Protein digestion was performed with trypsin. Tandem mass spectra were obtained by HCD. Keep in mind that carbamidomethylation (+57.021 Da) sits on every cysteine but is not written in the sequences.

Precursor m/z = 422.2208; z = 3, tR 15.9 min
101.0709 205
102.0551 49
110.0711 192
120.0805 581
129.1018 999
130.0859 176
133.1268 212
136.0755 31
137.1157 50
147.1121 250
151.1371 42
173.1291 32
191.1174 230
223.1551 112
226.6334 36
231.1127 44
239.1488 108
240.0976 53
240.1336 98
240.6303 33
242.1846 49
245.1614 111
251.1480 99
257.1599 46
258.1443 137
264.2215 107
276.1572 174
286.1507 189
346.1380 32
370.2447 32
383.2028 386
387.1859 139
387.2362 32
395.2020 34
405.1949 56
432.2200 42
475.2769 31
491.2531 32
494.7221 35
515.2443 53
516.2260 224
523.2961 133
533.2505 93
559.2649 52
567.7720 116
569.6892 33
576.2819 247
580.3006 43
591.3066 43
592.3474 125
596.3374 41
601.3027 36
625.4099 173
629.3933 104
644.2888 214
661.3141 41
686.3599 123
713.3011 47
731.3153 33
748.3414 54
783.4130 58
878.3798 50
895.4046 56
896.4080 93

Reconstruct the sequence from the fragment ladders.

Precursor (3+) at m/z 422.2208: neutral mass 1263.641 Da.

In the y series, reading runs from the C-terminus and begins at water plus a proton (19.018):
y1 147.1121: +128.0943 = K
y2 276.1572: +129.0451 = E
y3 405.1949: +129.0377 = E
y4 533.2505: +128.0556 = Q
y5 661.3141: +128.0636 = Q
y6 748.3414: +87.0273 = S
y7 895.4046: +147.0632 = F
MH+ - last y ion: 369.24 = an unresolved gap

b series from the N-terminal end, starting value H+ (1.007):
b2 242.1846: +241.1773 = perhaps K + L/I (order unknown)
b3 370.2447: +128.0601 = Q

Together the steps give [gap 241.1773]QFSQQEEK, with each open stretch written as its mass.

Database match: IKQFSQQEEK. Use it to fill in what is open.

241.1773: IK, 241.179 by calculation
Its calculated mass is 1263.646 Da, and the precursor gives 1263.641.

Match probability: 99%
Assigned peaks:
y1-H2O 129.1018
imm. F 120.0805
y1 147.1121
y9^2 576.2819
y4-NH3 516.2260
y5-NH3 644.2888
imm. Q 101.0709
y1-NH3 130.0859
y2 276.1572
y3-H2O 387.1859
y2-H2O 258.1443
y9-NH3^2 567.7720
y4 533.2505
y3 405.1949
y7 895.4046
y6 748.3414
y4-H2O 515.2443
y7-NH3 878.3798
b2 242.1846
imm. E 102.0551
y5 661.3141
y6-NH3 731.3153
b3 370.2447